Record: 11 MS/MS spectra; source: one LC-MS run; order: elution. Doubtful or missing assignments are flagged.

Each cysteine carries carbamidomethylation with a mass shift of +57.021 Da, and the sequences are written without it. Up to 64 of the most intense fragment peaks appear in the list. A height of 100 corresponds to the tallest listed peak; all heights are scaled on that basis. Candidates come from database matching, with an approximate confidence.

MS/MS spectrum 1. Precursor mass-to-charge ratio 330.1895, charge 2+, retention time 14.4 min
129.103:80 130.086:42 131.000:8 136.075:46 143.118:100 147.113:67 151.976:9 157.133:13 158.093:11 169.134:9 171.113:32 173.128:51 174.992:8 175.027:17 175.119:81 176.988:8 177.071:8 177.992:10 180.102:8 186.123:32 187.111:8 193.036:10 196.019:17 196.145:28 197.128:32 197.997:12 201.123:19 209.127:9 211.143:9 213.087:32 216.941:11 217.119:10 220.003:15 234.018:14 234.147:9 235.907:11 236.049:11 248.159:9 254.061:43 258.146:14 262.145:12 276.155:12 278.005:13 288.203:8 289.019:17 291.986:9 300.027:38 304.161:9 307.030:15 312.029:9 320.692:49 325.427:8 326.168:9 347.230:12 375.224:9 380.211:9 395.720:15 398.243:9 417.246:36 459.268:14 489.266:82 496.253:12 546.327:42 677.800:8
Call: unknown

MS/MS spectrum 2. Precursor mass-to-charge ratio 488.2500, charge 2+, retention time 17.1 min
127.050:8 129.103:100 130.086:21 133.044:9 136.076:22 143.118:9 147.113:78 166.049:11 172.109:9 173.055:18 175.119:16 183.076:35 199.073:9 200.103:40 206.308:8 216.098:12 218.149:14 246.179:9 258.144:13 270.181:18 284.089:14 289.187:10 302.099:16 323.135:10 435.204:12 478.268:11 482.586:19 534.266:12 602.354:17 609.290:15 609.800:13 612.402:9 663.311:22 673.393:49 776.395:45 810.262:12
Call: AQIEVCQK
Estimated probability: 95%
Next best: nothing close
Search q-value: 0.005
Peak annotations: y1 147.113; y3 435.204; y4 534.266; y5 663.311; y6 776.395; b2 200.103; y1-H2O 129.103; y1-NH3 130.086; y2-NH3 258.144; b2-NH3 183.076; a2 172.109; Imm-C(cam) 133.044

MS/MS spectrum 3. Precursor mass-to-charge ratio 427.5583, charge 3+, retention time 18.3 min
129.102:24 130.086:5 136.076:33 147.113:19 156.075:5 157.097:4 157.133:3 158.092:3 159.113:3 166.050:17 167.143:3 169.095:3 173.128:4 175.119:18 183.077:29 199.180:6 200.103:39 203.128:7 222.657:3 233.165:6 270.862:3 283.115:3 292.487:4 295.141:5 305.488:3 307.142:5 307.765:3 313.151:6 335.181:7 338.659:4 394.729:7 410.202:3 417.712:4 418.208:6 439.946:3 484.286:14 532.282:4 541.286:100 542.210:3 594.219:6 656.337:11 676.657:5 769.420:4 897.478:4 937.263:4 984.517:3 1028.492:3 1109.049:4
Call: AQPSQLGDHSLK
Estimated probability: 99%
Next best: nothing close
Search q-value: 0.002
Peak annotations: y1 147.113; y4 484.286; y6 656.337; y7 769.420; y8 897.478; y9 984.517; y10++ 541.286; b2 200.103; y1-H2O 129.102; y1-NH3 130.086; y10-H2O++ 532.282; b2-NH3 183.077; int QPS-H2O 295.141; int QPS 313.151

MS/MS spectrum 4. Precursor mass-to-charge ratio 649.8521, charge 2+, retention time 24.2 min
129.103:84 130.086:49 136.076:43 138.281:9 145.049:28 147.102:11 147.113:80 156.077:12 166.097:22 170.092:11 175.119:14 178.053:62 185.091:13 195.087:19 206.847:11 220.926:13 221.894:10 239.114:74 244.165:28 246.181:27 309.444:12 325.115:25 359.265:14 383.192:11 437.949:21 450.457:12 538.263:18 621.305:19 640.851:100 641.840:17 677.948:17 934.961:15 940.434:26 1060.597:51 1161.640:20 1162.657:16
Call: HTEGLTATEIVK
Estimated probability: 95%
Next best: nothing close
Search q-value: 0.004
Peak annotations: y1 147.113; y2 246.181; y3 359.265; y10 1060.597; y11 1161.640; b2 239.114; b5 538.263; b9 940.434; y1-H2O 129.103; y1-NH3 130.086; b6-H2O 621.305; prec-H2O++ 640.851

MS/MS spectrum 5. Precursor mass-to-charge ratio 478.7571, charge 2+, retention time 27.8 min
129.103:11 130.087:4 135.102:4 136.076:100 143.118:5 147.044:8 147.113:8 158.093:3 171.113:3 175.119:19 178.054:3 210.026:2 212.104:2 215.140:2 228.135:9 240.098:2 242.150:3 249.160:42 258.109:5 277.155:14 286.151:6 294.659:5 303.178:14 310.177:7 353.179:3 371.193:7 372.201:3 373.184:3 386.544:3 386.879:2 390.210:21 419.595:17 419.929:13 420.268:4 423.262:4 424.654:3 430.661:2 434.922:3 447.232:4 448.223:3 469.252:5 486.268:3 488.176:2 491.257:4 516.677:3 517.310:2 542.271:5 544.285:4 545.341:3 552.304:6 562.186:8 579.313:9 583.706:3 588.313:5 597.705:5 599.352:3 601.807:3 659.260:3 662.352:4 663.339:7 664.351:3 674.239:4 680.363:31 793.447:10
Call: YLQELYK
Estimated probability: 98%
Next best: nothing close
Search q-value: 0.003
Peak annotations: y1 147.113; y2 310.177; y3 423.262; y4 552.304; y5 680.363; y6 793.447; b2 277.155; y1-H2O 129.103; y1-NH3 130.087; y5-H2O 662.352; y5-NH3 663.339; a2 249.160; int QE-H2O 240.098; int LQ 242.150; int QE 258.109; int LQE 371.193; Imm-Y 136.076

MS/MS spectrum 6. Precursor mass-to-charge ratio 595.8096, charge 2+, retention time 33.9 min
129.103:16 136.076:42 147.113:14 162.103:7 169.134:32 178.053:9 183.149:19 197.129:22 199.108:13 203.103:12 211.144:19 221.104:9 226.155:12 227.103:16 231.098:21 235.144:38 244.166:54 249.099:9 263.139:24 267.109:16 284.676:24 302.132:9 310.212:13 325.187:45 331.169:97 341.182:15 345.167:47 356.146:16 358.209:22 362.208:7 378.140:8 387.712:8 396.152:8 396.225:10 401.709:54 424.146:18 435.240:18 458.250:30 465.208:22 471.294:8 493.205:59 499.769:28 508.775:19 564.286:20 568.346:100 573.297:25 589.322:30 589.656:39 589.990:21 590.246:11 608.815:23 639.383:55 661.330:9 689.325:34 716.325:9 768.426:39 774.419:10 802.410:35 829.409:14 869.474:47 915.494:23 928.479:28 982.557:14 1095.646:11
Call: YVVLDYQYK
Estimated probability: 65%
Next best: none of these, 35%
Peak annotations: y1 147.113; y5 716.325; y6 829.409; y7 928.479; b2 263.139; b3 362.208; y1-H2O 129.103; a2 235.144; Imm-Y 136.076

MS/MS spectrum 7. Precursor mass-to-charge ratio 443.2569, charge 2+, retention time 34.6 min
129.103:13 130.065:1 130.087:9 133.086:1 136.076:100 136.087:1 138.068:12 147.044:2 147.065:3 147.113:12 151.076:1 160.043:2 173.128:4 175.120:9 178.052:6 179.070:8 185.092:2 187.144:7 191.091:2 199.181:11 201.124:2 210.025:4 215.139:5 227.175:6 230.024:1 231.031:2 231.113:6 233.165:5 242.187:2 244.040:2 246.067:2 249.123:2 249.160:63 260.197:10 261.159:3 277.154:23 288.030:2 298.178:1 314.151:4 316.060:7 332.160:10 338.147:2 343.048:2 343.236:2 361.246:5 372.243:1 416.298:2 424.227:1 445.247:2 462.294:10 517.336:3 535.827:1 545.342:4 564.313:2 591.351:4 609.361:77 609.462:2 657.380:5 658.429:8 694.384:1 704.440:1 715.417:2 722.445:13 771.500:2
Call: YLFTTLK
Estimated probability: 98%
Next best: nothing close
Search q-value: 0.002
Peak annotations: y1 147.113; y2 260.197; y3 361.246; y4 462.294; y5 609.361; y6 722.445; b2 277.154; b3 424.227; y1-H2O 129.103; y1-NH3 130.087; y2-H2O 242.187; y3-H2O 343.236; y5-H2O 591.351; y6-H2O 704.440; a2 249.160; int TL-CO 187.144; int TL 215.139; int FT-H2O 231.113; int LF-CO 233.165; int FT 249.123; int LF 261.159; Imm-Y 136.076

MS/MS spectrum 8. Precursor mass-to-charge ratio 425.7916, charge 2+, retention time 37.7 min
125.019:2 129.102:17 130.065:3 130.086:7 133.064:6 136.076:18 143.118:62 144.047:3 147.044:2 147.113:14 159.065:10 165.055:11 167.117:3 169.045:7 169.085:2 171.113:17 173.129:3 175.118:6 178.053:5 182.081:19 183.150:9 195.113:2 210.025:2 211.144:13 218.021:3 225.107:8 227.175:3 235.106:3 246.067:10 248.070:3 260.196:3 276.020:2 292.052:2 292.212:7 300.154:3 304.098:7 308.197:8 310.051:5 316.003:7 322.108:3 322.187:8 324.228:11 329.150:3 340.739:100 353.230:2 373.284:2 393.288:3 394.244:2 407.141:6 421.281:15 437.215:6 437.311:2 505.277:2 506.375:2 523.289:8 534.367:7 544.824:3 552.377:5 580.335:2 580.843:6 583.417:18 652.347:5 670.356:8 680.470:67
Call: GLPPILLK
Estimated probability: 70%
Next best: none of these, 30%
Peak annotations: y1 147.113; y2 260.196; y3 373.284; y5 583.417; y5++ 292.212; y6 680.470; y6++ 340.739; b2 171.113; y1-H2O 129.102; y1-NH3 130.086; a2 143.118; int PP-CO 167.117; int LP-CO 183.150; int PP 195.113; int LP 211.144; int IL 227.175; int LPP 308.197; int PIL 324.228; int LPPI 421.281; int PILL 437.311; int PPILL 534.367

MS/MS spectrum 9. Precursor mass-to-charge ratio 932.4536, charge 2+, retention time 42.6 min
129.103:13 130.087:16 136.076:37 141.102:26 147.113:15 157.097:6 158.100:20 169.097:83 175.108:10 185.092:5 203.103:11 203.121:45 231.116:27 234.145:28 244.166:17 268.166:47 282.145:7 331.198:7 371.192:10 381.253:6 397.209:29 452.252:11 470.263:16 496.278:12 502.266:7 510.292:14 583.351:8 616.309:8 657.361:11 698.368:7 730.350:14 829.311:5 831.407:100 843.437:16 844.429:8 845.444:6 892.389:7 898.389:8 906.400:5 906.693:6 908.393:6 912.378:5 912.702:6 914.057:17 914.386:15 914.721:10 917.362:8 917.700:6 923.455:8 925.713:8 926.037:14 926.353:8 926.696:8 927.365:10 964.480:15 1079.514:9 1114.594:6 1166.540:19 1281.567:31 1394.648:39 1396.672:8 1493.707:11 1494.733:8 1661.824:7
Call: not identified

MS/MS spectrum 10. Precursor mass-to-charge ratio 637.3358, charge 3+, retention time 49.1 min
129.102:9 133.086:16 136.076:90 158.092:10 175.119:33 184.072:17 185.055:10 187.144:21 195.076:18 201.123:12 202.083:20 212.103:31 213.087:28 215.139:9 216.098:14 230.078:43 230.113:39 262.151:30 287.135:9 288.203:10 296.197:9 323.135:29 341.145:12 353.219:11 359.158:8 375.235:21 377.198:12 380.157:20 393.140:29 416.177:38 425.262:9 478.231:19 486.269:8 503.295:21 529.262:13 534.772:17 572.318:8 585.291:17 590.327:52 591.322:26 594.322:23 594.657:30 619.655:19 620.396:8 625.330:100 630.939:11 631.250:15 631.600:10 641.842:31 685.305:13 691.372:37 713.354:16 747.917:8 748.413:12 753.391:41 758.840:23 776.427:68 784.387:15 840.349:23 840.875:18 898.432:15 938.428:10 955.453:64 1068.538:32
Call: (ac)-STQGLVTLLGNAQCHLR
Estimated probability: 99%
Next best: nothing close
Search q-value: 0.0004
Peak annotations: y1 175.119; y2 288.203; y3 425.262; y4 585.291; y5 713.354; y6 784.387; y7 898.432; y8 955.453; y8++ 478.231; y9 1068.538; y9++ 534.772; y10++ 591.322; y11++ 641.842; y12++ 691.372; y13++ 747.917; y14++ 776.427; y16+++ 594.322; b3 359.158; b4 416.177; b5 529.262; y1-NH3 158.092; y8-NH3 938.428; b2-H2O 213.087; b3-H2O 341.145; int TQG 287.135; y16+++ isotope 594.657; y13++ isotope 748.413

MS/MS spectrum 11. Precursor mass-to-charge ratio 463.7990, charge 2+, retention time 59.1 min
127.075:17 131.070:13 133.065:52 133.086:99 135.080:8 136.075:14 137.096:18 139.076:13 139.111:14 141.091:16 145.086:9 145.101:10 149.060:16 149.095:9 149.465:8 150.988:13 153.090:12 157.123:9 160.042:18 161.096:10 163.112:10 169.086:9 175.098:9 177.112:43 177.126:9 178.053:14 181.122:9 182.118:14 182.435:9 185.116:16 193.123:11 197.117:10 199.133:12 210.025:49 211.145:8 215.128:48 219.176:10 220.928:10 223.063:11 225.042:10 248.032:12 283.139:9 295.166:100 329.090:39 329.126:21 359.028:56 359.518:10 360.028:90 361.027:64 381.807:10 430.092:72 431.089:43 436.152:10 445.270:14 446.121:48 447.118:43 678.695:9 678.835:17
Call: unknown

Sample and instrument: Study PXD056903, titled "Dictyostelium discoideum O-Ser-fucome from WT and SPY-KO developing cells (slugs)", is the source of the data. Species sampled: Dictyostelium discoideum. O-fucosylated proteins of Dictyostelium discoideum slugs were captured by immunoprecipitation with anti-O-Ser-fucose antibodies. Wild-type AX3 was compared with a spy knockout lacking the O-fucosyltransferase, using three biological replicates with three technical replicates each. Recorded for this sample: strain: AX3; genotype: wild type; treatment: immunoprecipitation with anti-O-Ser-fucose antibody; extract: anti-FOS immunoprecipitate. Proteins were cut into peptides with trypsin. Instrument and fragmentation method: Q Exactive Plus, HCD.